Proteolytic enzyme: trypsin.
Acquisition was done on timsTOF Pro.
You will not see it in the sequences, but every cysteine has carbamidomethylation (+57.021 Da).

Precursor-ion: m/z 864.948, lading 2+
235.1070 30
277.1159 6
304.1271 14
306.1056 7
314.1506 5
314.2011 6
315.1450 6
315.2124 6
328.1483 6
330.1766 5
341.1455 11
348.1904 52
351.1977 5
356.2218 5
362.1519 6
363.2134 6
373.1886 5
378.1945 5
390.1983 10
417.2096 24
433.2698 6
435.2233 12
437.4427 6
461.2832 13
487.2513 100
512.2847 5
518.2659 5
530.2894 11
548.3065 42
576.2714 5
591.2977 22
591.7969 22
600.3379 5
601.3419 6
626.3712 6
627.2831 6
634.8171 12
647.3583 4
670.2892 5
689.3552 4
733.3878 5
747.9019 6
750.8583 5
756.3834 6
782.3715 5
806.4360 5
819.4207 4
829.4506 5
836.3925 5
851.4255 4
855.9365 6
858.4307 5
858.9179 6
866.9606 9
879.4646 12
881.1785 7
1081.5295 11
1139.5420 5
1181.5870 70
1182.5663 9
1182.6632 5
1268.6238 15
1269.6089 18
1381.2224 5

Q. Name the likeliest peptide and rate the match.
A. SFLISPSFSYIPNEK
Estimated confidence: 0.99

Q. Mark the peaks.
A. 390.20 y_3, 487.25 y_4, 600.34 y_5, 1181.59 y_10, 591.30 y_10++, 1268.62 y_11, 634.82 y_11++, 747.90 y_13++, 235.11 b_2, 348.19 b_3, 461.28 b_4, 548.31 b_5, 879.46 b_8, 417.21 y_7-NH3++, 330.18 b_3-H2O, 530.29 b_5-H2O, 855.94 parent-H2O++, 341.15 PNE internal, 591.80 y_10++ iso1

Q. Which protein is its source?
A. Ferrichrome-iron receptor (BKM63_15575, A0A1J7CN82), residues 232 to 246.